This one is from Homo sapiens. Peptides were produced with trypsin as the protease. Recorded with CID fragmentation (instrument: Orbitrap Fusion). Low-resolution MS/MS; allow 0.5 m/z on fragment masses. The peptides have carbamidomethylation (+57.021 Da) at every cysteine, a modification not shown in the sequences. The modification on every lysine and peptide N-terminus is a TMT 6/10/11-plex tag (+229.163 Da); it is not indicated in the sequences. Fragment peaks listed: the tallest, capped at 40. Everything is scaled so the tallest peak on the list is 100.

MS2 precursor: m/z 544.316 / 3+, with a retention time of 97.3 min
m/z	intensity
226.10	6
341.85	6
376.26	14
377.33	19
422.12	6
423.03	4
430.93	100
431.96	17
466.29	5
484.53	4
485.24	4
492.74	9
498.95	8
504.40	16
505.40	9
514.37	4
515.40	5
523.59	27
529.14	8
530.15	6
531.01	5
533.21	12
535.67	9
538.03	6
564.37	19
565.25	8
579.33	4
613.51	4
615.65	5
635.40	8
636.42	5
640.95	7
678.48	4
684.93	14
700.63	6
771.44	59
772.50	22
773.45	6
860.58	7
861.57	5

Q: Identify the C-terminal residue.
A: Lysine (K)

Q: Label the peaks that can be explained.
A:
376.26: y1 +K
504.40: y2 +Q
635.40: y3 +M
860.58: y5 +PQ
430.93: y5^2
466.29: y6^2 +A
514.37: b3 +NLG
613.51: b4 +V
700.63: b5 +S
771.44: b6 +A
498.95: b8^2 +PQ
564.37: b9^2 +M
341.85: b5-H2O^2
377.33: b6-H2O^2
772.50: b6 13C
861.57: y5 13C

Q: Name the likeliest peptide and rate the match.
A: NLGVSAPQMQK (99%)

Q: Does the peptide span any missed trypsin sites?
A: It has none.

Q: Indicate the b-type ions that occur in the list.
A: b3, b4, b5, b6, b8 and b9.

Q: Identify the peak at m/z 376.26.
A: The peak at m/z 376.26 comes from y1, that is, the last residue (K), charge 1+.

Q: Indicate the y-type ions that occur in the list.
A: y1, y2, y3, y5 and y6.